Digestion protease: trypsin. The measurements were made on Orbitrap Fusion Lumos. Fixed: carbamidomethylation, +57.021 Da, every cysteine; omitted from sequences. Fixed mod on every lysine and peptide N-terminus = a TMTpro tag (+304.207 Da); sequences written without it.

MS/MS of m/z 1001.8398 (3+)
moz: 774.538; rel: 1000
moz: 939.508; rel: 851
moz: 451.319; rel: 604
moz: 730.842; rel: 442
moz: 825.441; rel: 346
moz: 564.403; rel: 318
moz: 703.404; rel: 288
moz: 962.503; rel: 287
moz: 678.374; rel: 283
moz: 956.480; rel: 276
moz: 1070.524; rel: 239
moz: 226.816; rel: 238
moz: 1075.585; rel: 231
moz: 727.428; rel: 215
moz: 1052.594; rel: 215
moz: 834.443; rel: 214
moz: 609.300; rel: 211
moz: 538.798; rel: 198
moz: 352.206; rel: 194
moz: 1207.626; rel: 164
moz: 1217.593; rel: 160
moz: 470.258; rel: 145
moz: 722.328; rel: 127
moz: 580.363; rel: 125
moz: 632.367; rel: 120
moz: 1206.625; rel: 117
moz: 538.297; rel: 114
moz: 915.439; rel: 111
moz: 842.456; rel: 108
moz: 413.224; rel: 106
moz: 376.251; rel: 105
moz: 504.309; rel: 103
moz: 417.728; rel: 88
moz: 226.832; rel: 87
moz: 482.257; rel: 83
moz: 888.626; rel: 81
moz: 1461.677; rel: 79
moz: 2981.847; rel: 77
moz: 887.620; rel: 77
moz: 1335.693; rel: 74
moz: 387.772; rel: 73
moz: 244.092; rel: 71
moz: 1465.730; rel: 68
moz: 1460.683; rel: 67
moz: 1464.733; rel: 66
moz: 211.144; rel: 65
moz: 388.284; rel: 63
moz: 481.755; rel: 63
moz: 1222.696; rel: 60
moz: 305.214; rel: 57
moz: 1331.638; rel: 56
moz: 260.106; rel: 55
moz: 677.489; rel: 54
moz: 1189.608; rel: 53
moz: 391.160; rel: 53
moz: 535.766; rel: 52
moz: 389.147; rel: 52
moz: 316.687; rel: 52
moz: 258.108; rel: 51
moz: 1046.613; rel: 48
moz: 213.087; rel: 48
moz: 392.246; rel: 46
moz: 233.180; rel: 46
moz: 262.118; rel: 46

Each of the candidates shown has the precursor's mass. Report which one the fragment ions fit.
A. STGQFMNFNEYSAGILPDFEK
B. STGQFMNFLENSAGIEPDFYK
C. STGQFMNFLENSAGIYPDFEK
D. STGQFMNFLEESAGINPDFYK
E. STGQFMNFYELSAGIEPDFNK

Option A, STGQFMNFNEYSAGILPDFEK.

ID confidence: 0.99
Peaks accounted for: 305.214 is intact tag, 391.160 is FNE internal, 392.246 is b(1), 451.319 is y(1), 470.258 is y(5) 2+, 580.363 is y(2), 678.374 is b(4), 727.428 is y(3), 825.441 is b(5), 842.456 is y(4), 939.508 is y(5), 956.480 is b(6), 1052.594 is y(6), 1070.524 is b(7), 1217.593 is b(8), 1222.696 is y(8), 1331.638 is b(9), 1460.683 is b(10), 1461.677 is b(10) isotope